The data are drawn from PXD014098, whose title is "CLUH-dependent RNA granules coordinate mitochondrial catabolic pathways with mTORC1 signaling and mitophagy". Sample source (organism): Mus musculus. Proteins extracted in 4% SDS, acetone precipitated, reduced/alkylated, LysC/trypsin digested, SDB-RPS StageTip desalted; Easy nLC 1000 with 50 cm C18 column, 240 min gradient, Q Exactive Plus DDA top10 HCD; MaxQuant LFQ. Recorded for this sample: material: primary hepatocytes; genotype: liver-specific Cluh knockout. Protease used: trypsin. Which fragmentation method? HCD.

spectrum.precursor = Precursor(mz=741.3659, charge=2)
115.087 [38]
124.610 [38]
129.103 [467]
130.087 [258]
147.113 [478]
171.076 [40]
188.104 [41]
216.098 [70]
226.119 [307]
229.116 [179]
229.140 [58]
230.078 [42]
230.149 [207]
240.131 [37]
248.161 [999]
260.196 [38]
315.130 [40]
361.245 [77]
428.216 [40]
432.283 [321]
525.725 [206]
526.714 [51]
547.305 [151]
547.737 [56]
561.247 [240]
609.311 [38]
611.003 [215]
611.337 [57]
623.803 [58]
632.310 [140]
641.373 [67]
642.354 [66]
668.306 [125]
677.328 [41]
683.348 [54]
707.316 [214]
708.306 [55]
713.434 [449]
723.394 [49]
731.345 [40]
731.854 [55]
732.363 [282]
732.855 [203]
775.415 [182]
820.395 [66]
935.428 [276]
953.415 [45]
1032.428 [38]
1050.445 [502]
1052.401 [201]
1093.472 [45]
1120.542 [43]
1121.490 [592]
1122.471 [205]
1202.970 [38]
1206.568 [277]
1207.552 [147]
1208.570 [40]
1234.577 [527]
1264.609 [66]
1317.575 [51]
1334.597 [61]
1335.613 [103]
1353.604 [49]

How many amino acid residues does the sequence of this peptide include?
Peptide length = 13 residues.

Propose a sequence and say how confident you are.
SGRQYDIDDAITK
How sure: 99%

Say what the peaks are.
mz,ion
147.11,y1
248.16,y2
361.25,y3
432.28,y4
547.31,y5
775.42,y7
707.32,b6
820.40,b7
935.43,b8
1050.45,b9
525.73,b9 2+
1121.49,b10
561.25,b10 2+
1234.58,b11
1335.61,b12
668.31,b12 2+
129.10,y1-H2O
130.09,y1-NH3
230.15,y2-H2O
1032.43,b9-H2O
1206.57,a11
732.36,p-H2O 2+
732.86,p-NH3 2+

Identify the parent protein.
Plectin (Plec, Q9QXS1), residues 4343 to 4355.

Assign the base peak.
m/z: 248.161 | Ion: y2 | Description: the last 2 residues (TK), charge 1+

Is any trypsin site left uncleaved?
Missed cleavage count: 1; located after R3.

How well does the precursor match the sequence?
Calculated m/z 741.3652 implies an error of +1.0 ppm.